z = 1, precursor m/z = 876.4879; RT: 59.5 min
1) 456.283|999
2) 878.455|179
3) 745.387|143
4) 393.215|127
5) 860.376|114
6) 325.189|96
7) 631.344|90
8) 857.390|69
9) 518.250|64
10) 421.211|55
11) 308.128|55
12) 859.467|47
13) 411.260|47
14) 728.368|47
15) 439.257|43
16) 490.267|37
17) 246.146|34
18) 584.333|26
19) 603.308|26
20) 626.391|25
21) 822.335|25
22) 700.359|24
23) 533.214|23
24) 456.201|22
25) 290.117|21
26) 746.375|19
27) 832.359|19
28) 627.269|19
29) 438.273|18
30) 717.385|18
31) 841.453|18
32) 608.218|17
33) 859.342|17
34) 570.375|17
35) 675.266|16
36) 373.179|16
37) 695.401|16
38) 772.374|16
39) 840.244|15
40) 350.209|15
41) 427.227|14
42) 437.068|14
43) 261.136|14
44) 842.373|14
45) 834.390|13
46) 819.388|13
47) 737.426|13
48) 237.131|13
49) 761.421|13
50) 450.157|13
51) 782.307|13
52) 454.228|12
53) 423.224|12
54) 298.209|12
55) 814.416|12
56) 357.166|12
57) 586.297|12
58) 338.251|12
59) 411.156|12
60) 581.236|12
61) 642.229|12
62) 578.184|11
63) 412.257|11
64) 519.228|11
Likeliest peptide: YSGIPLNL, probability 0.98
Mods: none | Molecular formula: C41H65N9O12 | Mass error: +6.1 ppm | Share of listed intensity explained: 63% | Cleavages seen: 6 of 7 | Neutral mass: 875.481 Da | Order taken from the database: Y1-S2
Matched peaks: y2 +NL (246.15) | y4 +PL (456.28) | y6 +GI (626.39) | b3 +YSG (308.13) | b4 +I (421.21) | b5 +P (518.25) | b6 +L (631.34) | b7 +N (745.39) | y4-H2O (438.27) | y4-NH3 (439.26) | y7-H2O (695.40) | b7-NH3 (728.37) | a4 (393.22) | a5 (490.27) | precursor-NH3 (859.47) | internal-PLN (325.19)

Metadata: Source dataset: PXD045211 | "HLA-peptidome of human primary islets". In terms of species, the sample is from Homo sapiens. Conditions of this sample: material: pancreatic islets; clinical group: non-diabetic donor; treatment: none (untreated); extract: HLA class I-bound peptides (W6/32 immunoprecipitation). No enzymatic digestion preceded the measurement of these peptides. Instrument = timsTOF SCP.